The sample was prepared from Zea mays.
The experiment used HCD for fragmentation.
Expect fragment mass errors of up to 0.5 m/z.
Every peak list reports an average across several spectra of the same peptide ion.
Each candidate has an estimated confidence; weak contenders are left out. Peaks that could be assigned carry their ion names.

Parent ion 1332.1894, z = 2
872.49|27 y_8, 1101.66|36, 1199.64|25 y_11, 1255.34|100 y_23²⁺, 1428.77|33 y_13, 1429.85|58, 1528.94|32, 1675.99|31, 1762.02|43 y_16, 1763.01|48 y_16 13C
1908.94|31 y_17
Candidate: GPPPSFTAFSFVTQVVEISPESIAR, 90%
Share of listed intensity explained: 66% | Bond coverage: 6 of 24 | Stretches of unproven order: G1-P2, P3-A8, S10-V12, T13-Q14, V15-E17, I18-R25